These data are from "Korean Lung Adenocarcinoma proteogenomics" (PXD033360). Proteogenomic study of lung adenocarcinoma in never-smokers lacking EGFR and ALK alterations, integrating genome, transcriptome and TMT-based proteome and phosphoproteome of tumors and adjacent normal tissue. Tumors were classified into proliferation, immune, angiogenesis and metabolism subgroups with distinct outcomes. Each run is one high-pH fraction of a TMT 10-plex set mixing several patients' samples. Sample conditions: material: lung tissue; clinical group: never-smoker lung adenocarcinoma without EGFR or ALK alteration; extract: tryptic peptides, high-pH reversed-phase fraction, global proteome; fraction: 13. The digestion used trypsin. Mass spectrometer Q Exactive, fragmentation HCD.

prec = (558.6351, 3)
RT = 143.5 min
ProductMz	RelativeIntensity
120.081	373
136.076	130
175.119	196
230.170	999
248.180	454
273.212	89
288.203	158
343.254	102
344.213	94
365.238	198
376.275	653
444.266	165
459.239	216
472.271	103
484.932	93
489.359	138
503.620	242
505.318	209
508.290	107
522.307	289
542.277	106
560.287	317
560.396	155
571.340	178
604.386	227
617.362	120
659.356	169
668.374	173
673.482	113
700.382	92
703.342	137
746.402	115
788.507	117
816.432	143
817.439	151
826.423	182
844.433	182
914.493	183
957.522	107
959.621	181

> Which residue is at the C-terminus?
R, that is, arginine.

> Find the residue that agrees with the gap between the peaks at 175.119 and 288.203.
They sit 113.084 apart, and that matches leucine or isoleucine (L/I) (residue mass 113.084).

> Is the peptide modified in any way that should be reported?
Affirmative: a TMT 6/10/11-plex tag on the N-terminus.

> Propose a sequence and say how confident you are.
[+229.1629]-NDTVTPAELSELR
Confidence: secure

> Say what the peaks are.
175.12	y1
288.20	y2
617.36	y5
746.40	y6
817.44	y7
914.49	y8
344.21	b1
459.24	b2
560.29	b3
659.36	b4
542.28	b3-H2O
230.17	tag ion

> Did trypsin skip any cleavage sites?
Missed sites: 0.

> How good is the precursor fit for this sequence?
Against the calculated m/z of 558.6351, the error is 0.0 ppm.

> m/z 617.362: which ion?
Ion: y5. m/z: 617.362. Corresponds to the last 5 residues (LSELR), charge 1+.

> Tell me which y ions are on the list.
y1, y2, y5, y6, y7 and y8.